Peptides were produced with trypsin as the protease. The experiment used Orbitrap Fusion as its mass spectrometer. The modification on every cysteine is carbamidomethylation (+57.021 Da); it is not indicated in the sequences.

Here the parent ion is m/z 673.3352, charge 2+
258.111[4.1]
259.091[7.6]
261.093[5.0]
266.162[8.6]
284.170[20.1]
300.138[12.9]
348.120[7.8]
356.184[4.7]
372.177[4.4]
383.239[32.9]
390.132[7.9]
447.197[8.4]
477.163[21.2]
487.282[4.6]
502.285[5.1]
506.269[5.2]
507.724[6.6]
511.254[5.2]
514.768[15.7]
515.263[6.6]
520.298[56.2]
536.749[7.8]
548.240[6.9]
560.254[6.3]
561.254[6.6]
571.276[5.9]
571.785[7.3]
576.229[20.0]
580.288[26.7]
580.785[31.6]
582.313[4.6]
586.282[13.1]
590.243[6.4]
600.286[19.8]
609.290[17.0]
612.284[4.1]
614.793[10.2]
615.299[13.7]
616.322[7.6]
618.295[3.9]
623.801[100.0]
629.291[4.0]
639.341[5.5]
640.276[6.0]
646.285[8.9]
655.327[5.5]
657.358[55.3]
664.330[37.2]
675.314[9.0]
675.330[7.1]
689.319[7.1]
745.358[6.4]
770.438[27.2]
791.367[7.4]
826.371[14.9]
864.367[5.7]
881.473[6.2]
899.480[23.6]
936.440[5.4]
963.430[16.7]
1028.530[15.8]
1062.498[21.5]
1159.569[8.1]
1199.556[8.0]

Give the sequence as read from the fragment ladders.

Precursor (2+) at m/z 673.3352: neutral mass 1344.656 Da.

Stepping through the y ions from the C-terminus, beginning from water plus a proton (19.018):
y2 284.170: +265.152 = maybe H + K; order not shown
y3 383.239: +99.069 = V
y4 520.298: +137.059 = H
y5 657.358: +137.060 = H
y6 770.438: +113.080 = L/I
y7 899.480: +129.042 = E
y8 1028.530: +129.050 = E
y9 1159.569: +131.039 = M
From the last y ion to the whole peptide (MH+): 186.09 = maybe W, or S + V; order not shown

b series, N-terminal end first, starting from the mass of a proton (1.007):
b? 447.197: +446.190 = a gap (residues unknown)
b? 576.229: +129.032 = E
b? 689.319: +113.090 = L/I
b? 826.371: +137.052 = H
b? 963.430: +137.059 = H
b? 1062.498: +99.068 = V
b? 1199.556: +137.058 = H
Step from the last b ion to MH+ less water: 128.10 = K

These steps get as far as [186.09]MEELHHVHK, leaving the gaps open. Each L may be isoleucine.

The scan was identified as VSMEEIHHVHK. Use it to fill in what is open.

186.09: VS, 186.100 by calculation
Whole peptide: calculated 1344.661 Da, measured 1344.656.

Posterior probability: 0.99
Fragment ions:
y2: 284.170
y3: 383.239
y4: 520.298
y5: 657.358
y6: 770.438
y7: 899.480
y8: 1028.530
y8^2+: 514.768
y9: 1159.569
y9^2+: 580.288
y10^2+: 623.801
b4: 447.197
b5: 576.229
b6: 689.319
b7: 826.371
b8: 963.430
b9: 1062.498
b10: 1199.556
b10^2+: 600.286
y2-H2O: 266.162
y4-H2O: 502.285
y7-H2O: 881.473
y9-H2O^2+: 571.276
y10-H2O^2+: 614.793
y10-NH3^2+: 615.299
b3-H2O: 300.138
a5: 548.240
precursor-H2O^2+: 664.330
internal EE: 259.091
internal SME: 348.120
internal EEI: 372.177
internal MEE: 390.132
internal SMEE: 477.163
internal HHVH: 511.254
y9^2+ 13C: 580.785